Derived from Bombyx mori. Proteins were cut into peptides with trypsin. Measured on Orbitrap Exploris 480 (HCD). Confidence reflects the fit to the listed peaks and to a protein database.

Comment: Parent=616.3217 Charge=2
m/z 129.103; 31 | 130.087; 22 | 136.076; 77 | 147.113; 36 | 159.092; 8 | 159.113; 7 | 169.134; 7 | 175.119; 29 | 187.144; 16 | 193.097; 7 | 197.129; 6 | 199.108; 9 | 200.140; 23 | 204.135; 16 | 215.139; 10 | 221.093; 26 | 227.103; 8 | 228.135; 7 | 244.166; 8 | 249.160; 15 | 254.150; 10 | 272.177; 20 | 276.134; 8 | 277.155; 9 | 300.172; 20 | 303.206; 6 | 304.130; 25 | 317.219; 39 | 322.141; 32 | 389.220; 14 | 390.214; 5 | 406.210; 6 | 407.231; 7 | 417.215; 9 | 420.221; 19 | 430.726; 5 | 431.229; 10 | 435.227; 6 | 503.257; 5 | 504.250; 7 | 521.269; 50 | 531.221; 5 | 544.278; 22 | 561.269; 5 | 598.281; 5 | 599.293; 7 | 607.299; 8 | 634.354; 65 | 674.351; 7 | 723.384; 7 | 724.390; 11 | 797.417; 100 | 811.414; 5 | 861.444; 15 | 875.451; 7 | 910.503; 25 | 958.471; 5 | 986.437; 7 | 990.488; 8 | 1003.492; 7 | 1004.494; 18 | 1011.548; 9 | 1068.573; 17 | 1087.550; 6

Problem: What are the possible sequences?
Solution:
1. YGTLYITGTSR (99%)

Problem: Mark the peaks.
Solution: y1 (175.119); y4 (420.221); y5 (521.269); y6 (634.354); y7 (797.417); y8 (910.503); y9 (1011.548); y10 (1068.573); b2 (221.093); b3 (322.141); b4 (435.227); y5-H2O (503.257); b3-H2O (304.130); b4-H2O (417.215); a2 (193.097); a4 (407.231); int(TL-CO) (187.144); int(TL-H2O) (197.129); int(TL) (215.139); int(LY-CO) (249.160); int(LY) (277.155); immonium Y (136.076)

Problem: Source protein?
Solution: Zinc carboxypeptidase A 1 (A0A8R2MA89), residues 338 to 348.

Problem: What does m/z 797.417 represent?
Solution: Assignment for m/z 797.417: y7, i.e. the last 7 residues (YITGTSR), charge 1+.